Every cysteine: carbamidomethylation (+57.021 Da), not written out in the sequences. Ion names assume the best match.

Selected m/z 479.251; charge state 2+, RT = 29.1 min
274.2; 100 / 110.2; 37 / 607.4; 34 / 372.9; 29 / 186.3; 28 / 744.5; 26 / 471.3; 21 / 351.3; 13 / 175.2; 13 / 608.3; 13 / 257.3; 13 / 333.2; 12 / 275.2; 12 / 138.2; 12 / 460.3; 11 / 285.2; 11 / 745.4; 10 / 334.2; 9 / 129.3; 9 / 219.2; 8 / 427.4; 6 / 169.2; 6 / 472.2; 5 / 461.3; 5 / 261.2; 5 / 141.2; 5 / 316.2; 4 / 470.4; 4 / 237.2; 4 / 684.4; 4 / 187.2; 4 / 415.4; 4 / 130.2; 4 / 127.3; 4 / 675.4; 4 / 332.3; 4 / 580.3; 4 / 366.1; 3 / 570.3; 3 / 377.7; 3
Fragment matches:
  110.2 Imm-H
  175.2 y1
  186.3 a2
  257.3 y2-NH3
  274.2 y2
  285.2 b5++
  333.2 b3-H2O
  351.3 b3
  372.9 y6++
  460.3 y4
  607.4 y5
  608.3 y5 isotope
  684.4 b6
  744.5 y6
  745.4 y6 isotope
Possible sequences: {"NVHFADVR": 0.99}
Modified residues: none; Molecular formula: C42H64N14O12; Share of listed intensity explained: 70%; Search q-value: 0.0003; Species: Trypanosoma brucei; Neutral mass: 956.487 Da; Residues whose order the peaks leave open: N1-V2

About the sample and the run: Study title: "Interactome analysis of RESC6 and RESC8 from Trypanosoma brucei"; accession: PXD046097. Species of origin: Trypanosoma brucei. Conditions of this sample: strain: procyclic form 29-13; material: mitochondrial extract; extract: streptavidin pulldown of biotinylated proteins; genotype: RESC6-TurboID, RESC14 RNAi. Peptides were generated by digestion with trypsin. The mass spectrometer used was Orbitrap Fusion Lumos, with HCD as the fragmentation method. Low-resolution MS/MS; allow 0.5 m/z on fragment masses.